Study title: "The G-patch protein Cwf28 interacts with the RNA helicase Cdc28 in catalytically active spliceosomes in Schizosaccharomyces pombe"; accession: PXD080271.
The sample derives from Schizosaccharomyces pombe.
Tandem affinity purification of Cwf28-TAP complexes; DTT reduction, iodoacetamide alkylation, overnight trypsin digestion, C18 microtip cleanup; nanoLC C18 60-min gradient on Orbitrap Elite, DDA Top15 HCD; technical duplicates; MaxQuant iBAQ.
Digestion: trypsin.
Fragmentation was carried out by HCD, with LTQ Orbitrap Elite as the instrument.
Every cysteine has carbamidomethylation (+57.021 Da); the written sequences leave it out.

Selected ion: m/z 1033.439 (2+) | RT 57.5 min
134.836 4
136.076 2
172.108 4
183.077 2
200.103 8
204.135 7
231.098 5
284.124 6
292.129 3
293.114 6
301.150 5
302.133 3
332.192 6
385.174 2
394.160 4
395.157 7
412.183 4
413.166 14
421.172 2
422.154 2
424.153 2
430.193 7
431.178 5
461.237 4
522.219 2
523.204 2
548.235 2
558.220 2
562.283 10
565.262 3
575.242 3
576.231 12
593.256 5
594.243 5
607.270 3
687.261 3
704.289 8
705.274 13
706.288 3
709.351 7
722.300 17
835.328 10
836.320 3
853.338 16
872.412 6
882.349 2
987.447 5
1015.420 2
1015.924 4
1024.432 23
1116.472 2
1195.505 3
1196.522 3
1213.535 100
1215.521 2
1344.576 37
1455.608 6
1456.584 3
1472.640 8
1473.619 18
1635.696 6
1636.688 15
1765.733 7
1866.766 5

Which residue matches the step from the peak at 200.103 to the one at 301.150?
The gap comes to 101.047. The residue that fits is threonine (T), residue mass 101.048.

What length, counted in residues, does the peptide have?
Residues: 17.

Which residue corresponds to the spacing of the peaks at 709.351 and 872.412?
Observed 163.061, residue mass 163.063, matched to tyrosine (Y).

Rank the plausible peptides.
{"QATEYQ[Deamidated]MPEDYFTEQGK": "99%"}

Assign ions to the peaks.
204.14 y2+, 332.19 y3+, 461.24 y4+, 562.28 y5+, 709.35 y6+, 872.41 y7+, 987.45 y8+, 1213.54 y10+, 607.27 y10++, 1344.58 y11+, 1473.62 y12+, 1636.69 y13+, 1765.73 y14+, 1866.77 y15+, 200.10 b2+, 301.15 b3+, 430.19 b4+, 593.26 b5+, 722.30 b6+, 853.34 b7+, 1455.61 y12-H2O+, 1456.58 y12-NH3+, 183.08 b2-NH3+, 284.12 b3-NH3+, 412.18 b4-H2O+, 413.17 b4-NH3+, 575.24 b5-H2O+, 576.23 b5-NH3+, 704.29 b6-H2O+, 705.27 b6-NH3+, 835.33 b7-H2O+, 836.32 b7-NH3+, 172.11 a2+, 565.26 a5+, 1024.43 p-H2O++, 231.10 TE internal, 293.11 EY internal, 302.13 ATE internal, 394.16 TEY internal, 422.15 EYQ[Deamidated] internal, 424.15 YQ[Deamidated]M internal, 523.20 TEYQ[Deamidated] internal, 136.08 Y immonium

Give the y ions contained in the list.
y2, y3, y4, y5, y6, y7, y8, y10, y11, y12, y13, y14 and y15.